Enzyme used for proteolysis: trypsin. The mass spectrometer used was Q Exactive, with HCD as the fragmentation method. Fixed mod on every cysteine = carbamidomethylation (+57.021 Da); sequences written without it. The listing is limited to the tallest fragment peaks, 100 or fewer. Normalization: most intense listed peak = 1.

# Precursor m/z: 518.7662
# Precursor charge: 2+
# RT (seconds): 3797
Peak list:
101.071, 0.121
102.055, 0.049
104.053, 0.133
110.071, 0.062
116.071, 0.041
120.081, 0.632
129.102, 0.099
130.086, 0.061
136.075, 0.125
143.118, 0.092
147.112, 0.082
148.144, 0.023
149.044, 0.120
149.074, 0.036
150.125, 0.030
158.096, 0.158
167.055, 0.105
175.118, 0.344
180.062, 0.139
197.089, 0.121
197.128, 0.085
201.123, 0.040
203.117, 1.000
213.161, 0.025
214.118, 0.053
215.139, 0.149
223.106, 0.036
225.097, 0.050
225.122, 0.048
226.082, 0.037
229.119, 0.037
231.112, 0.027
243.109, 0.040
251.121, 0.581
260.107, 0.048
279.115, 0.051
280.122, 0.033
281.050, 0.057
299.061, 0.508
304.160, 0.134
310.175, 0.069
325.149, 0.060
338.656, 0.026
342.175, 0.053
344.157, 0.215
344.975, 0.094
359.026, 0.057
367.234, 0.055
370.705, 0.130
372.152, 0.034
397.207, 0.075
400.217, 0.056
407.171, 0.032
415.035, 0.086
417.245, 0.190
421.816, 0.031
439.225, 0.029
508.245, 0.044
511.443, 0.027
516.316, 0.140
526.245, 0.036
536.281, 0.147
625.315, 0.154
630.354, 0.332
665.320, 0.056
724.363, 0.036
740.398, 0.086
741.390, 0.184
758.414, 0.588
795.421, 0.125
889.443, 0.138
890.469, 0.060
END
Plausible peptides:
1. FMQNVLER [99%]
Precursor mass error: +0.7 ppm; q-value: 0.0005; Order not fixed by the main ion series: none
Fragment assignments: 101.071: immonium Q; 102.055: immonium E; 104.053: immonium M; 120.081: immonium F; 175.118: y1; 214.118: NV internal; 243.109: QN internal; 251.121: a2; 260.107: MQ internal; 279.115: b2; 304.160: y2; 342.175: QNV internal; 370.705: y6-18^2+; 400.217: y3-17; 407.171: b3; 417.245: y3; 516.316: y4; 630.354: y5; 740.398: y6-18; 741.390: y6-17; 758.414: y6; 889.443: y7